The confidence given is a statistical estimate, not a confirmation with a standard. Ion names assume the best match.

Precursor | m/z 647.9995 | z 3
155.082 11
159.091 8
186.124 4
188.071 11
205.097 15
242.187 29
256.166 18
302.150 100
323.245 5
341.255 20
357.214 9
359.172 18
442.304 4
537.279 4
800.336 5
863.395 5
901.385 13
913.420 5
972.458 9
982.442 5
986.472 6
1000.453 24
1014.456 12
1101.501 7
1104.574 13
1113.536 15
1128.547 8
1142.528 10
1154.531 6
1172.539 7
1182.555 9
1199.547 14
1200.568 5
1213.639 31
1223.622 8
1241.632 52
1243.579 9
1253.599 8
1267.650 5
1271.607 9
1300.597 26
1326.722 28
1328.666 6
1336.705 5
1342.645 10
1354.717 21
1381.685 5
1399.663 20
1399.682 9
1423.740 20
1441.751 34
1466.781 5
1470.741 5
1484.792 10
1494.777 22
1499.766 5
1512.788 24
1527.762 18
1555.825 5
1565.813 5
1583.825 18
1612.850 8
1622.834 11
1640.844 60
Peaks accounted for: 155.082 -> internal GP, 159.091 -> Imm-W, 186.124 -> internal GK, 205.097 -> y1, 242.187 -> b2, 302.150 -> y2, 323.245 -> b3-H2O, 341.255 -> b3, 359.172 -> y3, 442.304 -> b4, 1104.574 -> b10, 1213.639 -> a11, 1223.622 -> b11-H2O, 1241.632 -> b11, 1326.722 -> a12, 1336.705 -> b12-H2O, 1354.717 -> b12, 1423.740 -> b13-H2O, 1441.751 -> b13, 1484.792 -> a14, 1494.777 -> b14-H2O, 1512.788 -> b14, 1555.825 -> a15, 1565.813 -> b15-H2O, 1583.825 -> b15, 1612.850 -> a16, 1622.834 -> b16-H2O, 1640.844 -> b16
Assignment: IKVTGKC(+57.02)TTDHISAAGPW [near certain, 99%]
Precursor mass error: -0.6 ppm; Matched intensity: 63%; Backbone bonds with an ion: 11 of 17; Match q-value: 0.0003; Precursor neutral mass: 1940.977 Da; Stretches of unproven order: I1-K2, G5-D10

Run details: The origin of the sample is Caenorhabditis elegans. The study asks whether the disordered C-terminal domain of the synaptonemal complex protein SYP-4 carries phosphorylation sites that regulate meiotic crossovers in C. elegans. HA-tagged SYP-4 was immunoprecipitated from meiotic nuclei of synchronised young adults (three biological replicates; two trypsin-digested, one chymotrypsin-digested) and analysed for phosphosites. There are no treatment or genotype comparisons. Experimental condition: strain: syp-4::ha(ie29); gfp::cosa-1(meIs8); genotype: HA-tagged SYP-4, GFP-tagged COSA-1; material: meiotic nuclei from germline; time: young adult (48 hours after L1); medium: peptone-enriched nematode growth medium with E. coli OP50; treatment: bait: anti-HA antibody (SYP-4::HA); extract: anti-HA immunoprecipitation, in-gel digestion. Peptides were generated by digestion with chymotrypsin.